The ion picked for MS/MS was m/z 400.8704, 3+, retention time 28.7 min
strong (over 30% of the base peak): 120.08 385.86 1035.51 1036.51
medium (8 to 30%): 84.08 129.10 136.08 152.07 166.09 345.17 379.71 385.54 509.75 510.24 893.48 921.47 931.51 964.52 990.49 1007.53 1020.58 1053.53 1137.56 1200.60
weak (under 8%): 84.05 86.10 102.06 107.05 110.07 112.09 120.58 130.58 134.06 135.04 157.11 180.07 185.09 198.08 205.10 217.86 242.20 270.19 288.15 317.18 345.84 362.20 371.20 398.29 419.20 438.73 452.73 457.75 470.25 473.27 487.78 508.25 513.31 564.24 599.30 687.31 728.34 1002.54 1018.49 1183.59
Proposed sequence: RMGKERYNF
Posterior probability: 0.99
Modifications: none
Share of listed intensity explained: 32%
Protein: Eukaryotic translation initiation factor 3 subunit D (EIF3D, O15371)
Position in protein: 329-337
Organism: Homo sapiens
Measured neutral mass: 1199.589 Da
Order not fixed by the main ion series: R1-M2
Fragment ions: 84.05 [immonium E-H2O], 84.08 [immonium K-NH3], 102.06 [immonium E], 112.09 [immonium R-NH3], 120.08 [immonium F], 136.08 [immonium Y], 166.09 [y1+], 288.15 [b2+], 317.18 [a3+], 345.17 [b3+], 371.20 [b6-NH3++], 379.71 [b6++], 452.73 [b7-NH3++], 473.27 [b4+], 509.75 [b8-NH3++], 599.30 [y4+], 728.34 [y5+], 893.48 [a7+], 921.47 [b7+], 1018.49 [b8-NH3+], 1200.60 [p+]

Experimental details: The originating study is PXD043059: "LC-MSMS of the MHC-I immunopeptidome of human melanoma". The origin of the sample is Homo sapiens. Peptides analyzed as is, no protease digest. Spectra were acquired on orbitrap.